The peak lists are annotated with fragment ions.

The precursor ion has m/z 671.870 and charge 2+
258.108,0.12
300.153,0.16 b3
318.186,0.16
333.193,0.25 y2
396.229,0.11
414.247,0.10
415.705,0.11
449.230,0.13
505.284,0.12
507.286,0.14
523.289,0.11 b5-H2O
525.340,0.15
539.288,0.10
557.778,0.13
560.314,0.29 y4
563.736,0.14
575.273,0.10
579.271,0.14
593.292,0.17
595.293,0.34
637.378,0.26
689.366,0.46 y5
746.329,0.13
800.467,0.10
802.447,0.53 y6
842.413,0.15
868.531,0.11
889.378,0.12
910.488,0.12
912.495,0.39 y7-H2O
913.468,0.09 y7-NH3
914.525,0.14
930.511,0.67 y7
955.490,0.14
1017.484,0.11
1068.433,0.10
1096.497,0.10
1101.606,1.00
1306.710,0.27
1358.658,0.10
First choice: ELGLQIEQVWK (prob. 0.99)
Modifications: none | Formula: C62H99N15O18 | Intensity explained: 36% | Bonds covered: 6 of 10 | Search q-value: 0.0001 | Source protein: Superfamily II DNA and RNA helicase (SAMN05444388_10423, A0A1M5M293) | Location: 75-85 | Taxon: Flavobacterium johnsoniae | Order taken from the database: E1-G3, Q8-V9, W10-K11

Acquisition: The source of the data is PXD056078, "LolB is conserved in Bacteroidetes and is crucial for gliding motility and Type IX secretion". Sample organism: Flavobacterium johnsoniae. Cleaved with trypsin. Instrument: timsTOF Pro.